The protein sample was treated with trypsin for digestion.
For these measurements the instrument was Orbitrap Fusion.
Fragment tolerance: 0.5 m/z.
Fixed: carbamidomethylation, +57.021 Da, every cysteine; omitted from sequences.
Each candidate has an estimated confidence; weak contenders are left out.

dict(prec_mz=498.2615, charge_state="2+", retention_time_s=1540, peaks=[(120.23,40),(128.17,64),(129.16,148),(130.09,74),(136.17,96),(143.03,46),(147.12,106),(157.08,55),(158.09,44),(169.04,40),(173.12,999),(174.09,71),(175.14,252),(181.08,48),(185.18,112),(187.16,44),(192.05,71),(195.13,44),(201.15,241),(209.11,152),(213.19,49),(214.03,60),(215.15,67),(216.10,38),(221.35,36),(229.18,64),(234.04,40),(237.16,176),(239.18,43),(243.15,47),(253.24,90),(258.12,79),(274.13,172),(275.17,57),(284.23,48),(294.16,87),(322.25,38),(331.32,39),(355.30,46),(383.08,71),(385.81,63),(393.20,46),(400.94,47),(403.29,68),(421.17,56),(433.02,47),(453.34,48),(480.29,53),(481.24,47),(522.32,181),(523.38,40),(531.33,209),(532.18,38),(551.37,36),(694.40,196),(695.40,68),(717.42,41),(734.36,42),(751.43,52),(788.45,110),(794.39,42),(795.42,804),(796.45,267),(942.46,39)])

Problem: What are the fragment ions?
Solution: a2 = 173.12, y6 = 795.42, y6 M+1 = 796.45, y1 = 175.14, b2 = 201.15, y4 = 531.33, y5 = 694.40, y2 or a3 = 274.13, immonium Y = 136.17, y5 M+1 = 695.40, y3 = 403.29, y1-H2O = 157.08, b3-H2O = 284.23, y4 M+1 = 532.18

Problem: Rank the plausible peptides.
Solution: TVTYQEVR
Confidence: near certain, 99%

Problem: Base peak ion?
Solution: Peak m/z 173.12 -> a2: the first 2 residues (TV), charge 1+, minus CO.

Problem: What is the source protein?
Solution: Histidinol dehydrogenase (MSMEI_1967, I7FI31), residues 381 to 388.